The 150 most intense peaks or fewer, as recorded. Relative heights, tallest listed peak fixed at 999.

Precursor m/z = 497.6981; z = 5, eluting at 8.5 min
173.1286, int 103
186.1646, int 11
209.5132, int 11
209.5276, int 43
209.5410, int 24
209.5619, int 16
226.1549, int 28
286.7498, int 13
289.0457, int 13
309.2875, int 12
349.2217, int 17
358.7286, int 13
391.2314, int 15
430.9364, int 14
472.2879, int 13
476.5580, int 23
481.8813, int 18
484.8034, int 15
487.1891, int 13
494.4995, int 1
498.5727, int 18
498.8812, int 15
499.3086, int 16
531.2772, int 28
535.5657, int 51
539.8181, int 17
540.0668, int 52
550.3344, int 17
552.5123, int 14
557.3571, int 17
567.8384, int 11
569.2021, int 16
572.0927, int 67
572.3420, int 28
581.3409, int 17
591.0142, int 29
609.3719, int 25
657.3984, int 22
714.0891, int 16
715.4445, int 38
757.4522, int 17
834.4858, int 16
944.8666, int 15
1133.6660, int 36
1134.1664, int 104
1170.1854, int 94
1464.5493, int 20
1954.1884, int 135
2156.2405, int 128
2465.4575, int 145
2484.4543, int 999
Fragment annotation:
2484.4543: precursor
1954.1884: y(16)
2156.2405: y(18)
1134.1664: y(19)-17(2+)
173.1286: a(2)
715.4445: y(6)
1133.6660: y(19)-18(2+)
531.2772: b(5)
609.3719: y(15)(3+)
657.3984: b(11)(2+)
349.2217: y(6)-18(2+)
391.2314: y(10)(3+)
472.2879: b(8)(2+)
Best candidate: SLKSDKKRKLEAKQEPKQSKK - 90%
PTMs: none
Elemental formula: C107H194N34O33
Precursor mass error: -0.3 ppm
Bonds covered: 6 of 20
From protein: RNA cytidine acetyltransferase (NAT10, Q9H0A0)
Protein positions: 987-1007
Protein's organism: Homo sapiens
Neutral mass: 2483.454 Da
Stretches of unproven order: S1-K3, S4-D5, K7-R8, K9-E11, A12-E15, P16-K21

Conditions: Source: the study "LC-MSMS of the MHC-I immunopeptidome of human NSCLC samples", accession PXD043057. Sample: Homo sapiens. Sample conditions: material: lung tumor tissue; clinical group: non-small cell lung carcinoma; extract: MHC class I immunoprecipitation (W6/32), eluted peptides. Sample preparation did not include digestion with a protease. Instrument of acquisition: orbitrap.